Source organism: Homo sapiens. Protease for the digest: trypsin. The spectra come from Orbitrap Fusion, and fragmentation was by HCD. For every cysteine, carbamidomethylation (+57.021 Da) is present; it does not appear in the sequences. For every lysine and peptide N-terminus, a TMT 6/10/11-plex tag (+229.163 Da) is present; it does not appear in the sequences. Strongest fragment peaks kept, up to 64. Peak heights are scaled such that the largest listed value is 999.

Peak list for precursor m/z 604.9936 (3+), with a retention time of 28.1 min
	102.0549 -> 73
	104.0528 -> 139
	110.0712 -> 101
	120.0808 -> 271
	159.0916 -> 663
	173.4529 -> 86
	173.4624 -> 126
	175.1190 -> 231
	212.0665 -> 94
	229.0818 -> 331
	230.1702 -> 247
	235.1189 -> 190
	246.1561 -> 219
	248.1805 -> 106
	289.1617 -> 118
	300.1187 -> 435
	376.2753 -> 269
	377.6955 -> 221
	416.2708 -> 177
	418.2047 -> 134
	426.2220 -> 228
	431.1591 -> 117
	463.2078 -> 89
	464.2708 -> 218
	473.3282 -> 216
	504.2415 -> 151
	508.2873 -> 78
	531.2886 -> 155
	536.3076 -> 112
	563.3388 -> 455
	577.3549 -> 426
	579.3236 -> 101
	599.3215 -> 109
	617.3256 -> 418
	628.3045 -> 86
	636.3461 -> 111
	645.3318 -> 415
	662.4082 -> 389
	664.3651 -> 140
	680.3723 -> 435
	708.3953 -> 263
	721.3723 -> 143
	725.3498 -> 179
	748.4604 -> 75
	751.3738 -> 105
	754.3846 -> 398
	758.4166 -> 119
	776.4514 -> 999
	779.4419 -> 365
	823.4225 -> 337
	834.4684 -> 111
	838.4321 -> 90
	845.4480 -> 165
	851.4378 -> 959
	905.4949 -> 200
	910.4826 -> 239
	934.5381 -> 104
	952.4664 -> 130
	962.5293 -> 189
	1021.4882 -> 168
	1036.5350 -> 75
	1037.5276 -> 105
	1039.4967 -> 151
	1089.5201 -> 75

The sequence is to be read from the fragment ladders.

For precursor m/z 604.9936 and charge 3+: neutral mass 1811.959 Da.

y series read C-terminus first; origin at water plus a proton (19.018):
y1 175.1190: +156.1012 = R
y2 246.1561: +71.0371 = A
y4 504.2415: +258.0854 = tentatively E + E
y5 617.3256: +113.0841 = L/I
y6 754.3846: +137.0590 = H
y7 851.4378: +97.0532 = P
From the last y ion to the intact peptide (MH+): 961.53 = an unread stretch

b ladder, read from the N-terminal end, beginning with a proton (1.007):
b2 416.2708: +415.2635 = a gap consistent with S + V, after taking off the terminal +229.16
b3 563.3388: +147.0680 = F
b4 662.4082: +99.0694 = V
b5 776.4514: +114.0432 = N
b6 962.5293: +186.0779 = W

That gives [gap 415.2635]FVNWPHL[gap 258.0854]AR; these steps do not settle the rest. Each L may be isoleucine.

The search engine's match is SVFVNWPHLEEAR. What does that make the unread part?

415.2635 = (tmt)-SV (calculated 415.263)
258.0854 = EE (calculated 258.085)
Its calculated mass is 1811.952 Da, and the precursor gives 1811.959.

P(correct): 99%
Assignments: 102.05 [imm. E], 110.07 [imm. H], 120.08 [imm. F], 159.09 [imm. W], 175.12 [y(1)], 230.17 [intact tag], 235.12 [int. PH], 246.16 [y(2)], 377.70 [y(6)^2], 416.27 [b(2)], 426.22 [y(7)^2], 504.24 [y(4)], 563.34 [b(3)], 599.32 [parent-NH3^3], 617.33 [y(5)], 662.41 [b(4)], 748.46 [a(5)], 754.38 [y(6)], 776.45 [b(5)], 851.44 [y(7)], 934.54 [a(6)], 962.53 [b(6)]